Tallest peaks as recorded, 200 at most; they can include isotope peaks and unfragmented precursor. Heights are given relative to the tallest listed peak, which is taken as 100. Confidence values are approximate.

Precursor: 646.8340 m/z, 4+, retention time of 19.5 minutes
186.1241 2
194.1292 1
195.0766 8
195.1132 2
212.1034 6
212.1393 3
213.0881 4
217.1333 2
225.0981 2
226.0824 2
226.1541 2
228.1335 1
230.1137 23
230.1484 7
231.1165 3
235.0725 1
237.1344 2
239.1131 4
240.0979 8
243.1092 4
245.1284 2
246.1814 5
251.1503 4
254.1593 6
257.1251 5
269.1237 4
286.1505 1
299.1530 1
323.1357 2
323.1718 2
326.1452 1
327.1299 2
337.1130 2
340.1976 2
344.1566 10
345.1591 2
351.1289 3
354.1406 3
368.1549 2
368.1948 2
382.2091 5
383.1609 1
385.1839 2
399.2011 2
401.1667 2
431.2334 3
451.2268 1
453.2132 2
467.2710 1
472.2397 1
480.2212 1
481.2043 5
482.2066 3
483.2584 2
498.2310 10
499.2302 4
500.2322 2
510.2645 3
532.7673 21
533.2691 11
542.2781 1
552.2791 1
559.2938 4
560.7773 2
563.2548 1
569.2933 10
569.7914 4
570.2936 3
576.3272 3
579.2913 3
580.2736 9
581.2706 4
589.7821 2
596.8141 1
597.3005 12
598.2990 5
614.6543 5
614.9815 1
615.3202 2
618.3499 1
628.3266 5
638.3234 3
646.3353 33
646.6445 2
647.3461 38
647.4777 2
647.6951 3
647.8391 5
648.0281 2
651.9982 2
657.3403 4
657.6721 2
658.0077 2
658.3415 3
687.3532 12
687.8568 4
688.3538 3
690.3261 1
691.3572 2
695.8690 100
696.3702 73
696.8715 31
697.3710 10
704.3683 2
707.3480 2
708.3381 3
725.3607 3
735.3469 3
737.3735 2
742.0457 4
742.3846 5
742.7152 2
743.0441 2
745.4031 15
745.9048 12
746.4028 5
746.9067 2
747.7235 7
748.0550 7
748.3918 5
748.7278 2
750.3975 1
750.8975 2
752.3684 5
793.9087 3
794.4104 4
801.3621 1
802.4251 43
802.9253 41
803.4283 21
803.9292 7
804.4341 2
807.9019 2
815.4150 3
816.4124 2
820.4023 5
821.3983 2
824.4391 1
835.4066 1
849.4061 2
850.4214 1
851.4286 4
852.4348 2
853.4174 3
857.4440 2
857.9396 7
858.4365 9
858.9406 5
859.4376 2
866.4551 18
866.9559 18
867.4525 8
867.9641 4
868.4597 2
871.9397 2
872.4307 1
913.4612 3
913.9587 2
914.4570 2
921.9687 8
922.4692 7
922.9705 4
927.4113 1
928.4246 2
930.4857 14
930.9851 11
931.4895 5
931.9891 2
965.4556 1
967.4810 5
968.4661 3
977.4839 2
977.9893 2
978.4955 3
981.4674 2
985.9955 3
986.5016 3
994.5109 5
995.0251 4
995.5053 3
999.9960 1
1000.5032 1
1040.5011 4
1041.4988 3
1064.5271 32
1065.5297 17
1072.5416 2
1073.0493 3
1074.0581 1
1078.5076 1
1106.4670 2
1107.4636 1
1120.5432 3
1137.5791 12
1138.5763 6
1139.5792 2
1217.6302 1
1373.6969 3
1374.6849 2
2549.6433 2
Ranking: {"TQNPGVQQQNVPRPPQQQQQQR": 0.99}
Modified residues: none | Monoisotopic mass: 2583.3014 Da | Mass error: +2.1 ppm | Intensity explained: 65% | Cleavages seen: 15 of 21 | Measured neutral mass: 2583.307 Da
Ion assignments: 431.23 y3 +QQR | 559.29 y4 +Q | 687.35 y5 +Q | 815.42 y6 +Q | 472.24 y7²⁺ +Q | 1137.58 y9 +PP | 569.29 y9²⁺ | 695.87 y11²⁺ +PR | 745.40 y12²⁺ +V | 802.43 y13²⁺ +N | 866.46 y14²⁺ +Q | 930.49 y15²⁺ +Q | 994.51 y16²⁺ +Q | 747.72 y19³⁺ +PGV | 230.11 b2 +TQ | 344.16 b3 +N | 498.23 b5 +PG | 597.30 b6 +V | 725.36 b7 +Q | 853.42 b8 +Q | 981.47 b9 +Q | 286.15 y2-NH3 | 1120.54 y9-NH3 | 560.78 y9-NH3²⁺ | 1373.70 y11-NH3 | 793.91 y13-NH3²⁺ | 857.94 y14-NH3²⁺ | 921.97 y15-NH3²⁺ | 986.00 y16-NH3²⁺ | 212.10 b2-H2O | 213.09 b2-NH3 | 326.15 b3-H2O | 327.13 b3-NH3 | 480.22 b5-H2O | 481.20 b5-NH3 | 579.29 b6-H2O | 580.27 b6-NH3 | 707.35 b7-H2O | 708.34 b7-NH3 | 835.41 b8-H2O | 195.11 int. PP | 228.13 int. VQ | 243.11 int. QN | 254.16 int. PR | 257.13 int. QQ | 269.12 int. NPG | 323.17 int. PPQ | 368.19 int. NPGV | 382.21 int. PGVQ | 385.18 int. QQQ | 451.23 int. PPQQ | 467.27 int. NVPR | 499.23 int. QQQN | 510.26 int. PGVQQ | 576.33 int. PRPPQ | 638.32 int. PGVQQQ | 231.12 b2 M+1 | 345.16 b3 M+1 | 482.21 b5-NH3 M+1 | 500.23 int. QQQN M+1 | 569.79 y9²⁺ M+1 | 570.29 y9²⁺ M+2 | 598.30 b6 M+1 | 688.35 y5 M+1 | 696.37 y11²⁺ M+1 | 696.87 y11²⁺ M+2 | 697.37 y11²⁺ M+3 | 745.90 y12²⁺ M+1 | 746.40 y12²⁺ M+2 | 746.91 y12²⁺ M+3 | 748.06 y19³⁺ M+1 | 748.39 y19³⁺ M+2 | 748.73 y19³⁺ M+3 | 794.41 y13-NH3²⁺ M+1 | 802.93 y13²⁺ M+1 | 803.43 y13²⁺ M+2 | 803.93 y13²⁺ M+3 | 816.41 y6 M+1 | 858.44 y14-NH3²⁺ M+1 | 858.94 y14-NH3²⁺ M+2 | 859.44 y14-NH3²⁺ M+3 | 866.96 y14²⁺ M+1 | 867.45 y14²⁺ M+2 | 922.47 y15-NH3²⁺ M+1 | 922.97 y15-NH3²⁺ M+2 | 930.99 y15²⁺ M+1 | 931.49 y15²⁺ M+2 | 931.99 y15²⁺ M+3 | 986.50 y16-NH3²⁺ M+1 | 1138.58 y9 M+1 | 1139.58 y9 M+2

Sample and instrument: Enzyme: trypsin. The spectra were recorded with HCD fragmentation.